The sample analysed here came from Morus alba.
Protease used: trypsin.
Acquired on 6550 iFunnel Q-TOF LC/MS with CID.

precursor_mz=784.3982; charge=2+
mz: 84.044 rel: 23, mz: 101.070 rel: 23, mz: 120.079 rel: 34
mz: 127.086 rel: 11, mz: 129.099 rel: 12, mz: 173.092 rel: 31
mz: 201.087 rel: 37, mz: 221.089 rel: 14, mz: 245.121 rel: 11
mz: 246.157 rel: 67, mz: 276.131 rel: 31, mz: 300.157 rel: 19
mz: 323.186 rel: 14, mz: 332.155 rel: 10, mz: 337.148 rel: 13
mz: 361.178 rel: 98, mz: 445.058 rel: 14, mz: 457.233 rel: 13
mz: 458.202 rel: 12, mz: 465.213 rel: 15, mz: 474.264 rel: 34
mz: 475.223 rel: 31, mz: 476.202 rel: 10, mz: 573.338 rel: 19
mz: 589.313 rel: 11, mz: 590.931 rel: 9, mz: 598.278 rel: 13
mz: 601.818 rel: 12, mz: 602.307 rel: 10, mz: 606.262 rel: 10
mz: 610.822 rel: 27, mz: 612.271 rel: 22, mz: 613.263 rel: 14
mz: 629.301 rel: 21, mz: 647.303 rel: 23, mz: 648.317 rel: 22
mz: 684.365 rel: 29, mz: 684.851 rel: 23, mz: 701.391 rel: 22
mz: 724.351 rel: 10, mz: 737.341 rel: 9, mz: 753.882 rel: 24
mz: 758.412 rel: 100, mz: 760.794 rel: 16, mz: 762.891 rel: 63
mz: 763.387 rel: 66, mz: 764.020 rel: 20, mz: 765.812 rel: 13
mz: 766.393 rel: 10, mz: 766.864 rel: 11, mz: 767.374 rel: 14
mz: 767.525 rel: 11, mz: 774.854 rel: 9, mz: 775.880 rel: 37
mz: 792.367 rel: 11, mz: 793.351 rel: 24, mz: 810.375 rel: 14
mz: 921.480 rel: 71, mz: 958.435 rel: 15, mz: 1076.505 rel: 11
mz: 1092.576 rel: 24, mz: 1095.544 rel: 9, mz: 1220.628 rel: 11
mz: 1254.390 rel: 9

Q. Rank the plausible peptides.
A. EAFQK(+43.01)YGQVIDAR
Assignment confidence: 90%
Next best: -

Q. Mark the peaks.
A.
| m/z | ion |
|---|---|
| 246.157 | y2 |
| 361.178 | y3 |
| 474.264 | y4 |
| 573.338 | y5 |
| 701.391 | y6 |
| 758.412 | y7 |
| 921.480 | y8 |
| 1092.576 | y9 |
| 1220.628 | y10 |
| 610.822 | y10++ |
| 684.365 | y11++ |
| 201.087 | b2 |
| 647.303 | b5 |
| 810.375 | b6 |
| 457.233 | y4-NH3 |
| 601.818 | y10-H2O++ |
| 602.307 | y10-NH3++ |
| 458.202 | b4-H2O |
| 629.301 | b5-H2O |
| 792.367 | b6-H2O |
| 793.351 | b6-NH3 |
| 1076.505 | b9-H2O |
| 173.092 | a2 |
| 775.880 | precursor-NH3++ |
| 221.089 | int. YG |
| 276.131 | int. FQ |
| 300.157 | int. IDA |
| 84.044 | immonium E-H2O |
| 101.070 | immonium Q |
| 120.079 | immonium F |

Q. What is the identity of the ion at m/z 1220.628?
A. The ion at m/z 1220.628 is y10, corresponding to the last 10 residues (QKYGQVIDAR), charge 1+.

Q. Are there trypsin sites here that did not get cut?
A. No, none.

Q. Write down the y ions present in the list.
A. y2, y3, y4, y5, y6, y7, y8, y9, y10 and y11.